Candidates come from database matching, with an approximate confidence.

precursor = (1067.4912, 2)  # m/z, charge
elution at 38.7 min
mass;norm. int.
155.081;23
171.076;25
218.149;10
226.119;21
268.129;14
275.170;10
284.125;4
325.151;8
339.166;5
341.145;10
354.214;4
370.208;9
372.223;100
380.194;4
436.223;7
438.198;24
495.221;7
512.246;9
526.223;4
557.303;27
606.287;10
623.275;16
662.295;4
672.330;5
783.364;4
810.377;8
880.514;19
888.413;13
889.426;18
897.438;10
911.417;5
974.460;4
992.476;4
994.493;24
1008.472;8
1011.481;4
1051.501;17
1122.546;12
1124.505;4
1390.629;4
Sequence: GEP[Oxidation]GPP[Oxidation]GP[Oxidation]AGFAGPPGADGQPGAK
Conf.: 0.35
Competing matches: GEP[Oxidation]GP[Oxidation]P[Oxidation]GPAGFAGPPGADGQPGAK (0.30)
The site of the modification is ambiguous.
Precursor neutral mass: 2132.968 Da
Peak labels (first sequence):
* 155.081 = internal-GP
* 171.076 = internal-P[Oxidation]G
* 218.149 = y2
* 226.119 = internal-QP
* 268.129 = internal-P[Oxidation]GP
* 275.170 = y3
* 284.125 = internal-P[Oxidation]GP[Oxidation]
* 325.151 = internal-GPP[Oxidation]G
* 341.145 = internal-PGAD
* 354.214 = y4-H2O
* 372.223 = y4
* 438.198 = internal-P[Oxidation]GPP[Oxidation]G
* 495.221 = internal-PPGADG
* 526.223 = internal-PGADGQ
* 557.303 = y6
* 672.330 = y7
* 783.364 = y9-NH3
* 889.426 = y20 2+
* 897.438 = y10
* 974.460 = y22 2+
* 994.493 = y11
* 1122.546 = y13

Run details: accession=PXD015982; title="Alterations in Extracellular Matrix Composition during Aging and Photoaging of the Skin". Sample origin: Homo sapiens. Sample conditions: material: skin, forearm (sun-exposed); extract: insoluble ECM fraction (CNBr digest). Protein cleavage by trypsin. Data were collected on LTQ Orbitrap Velos.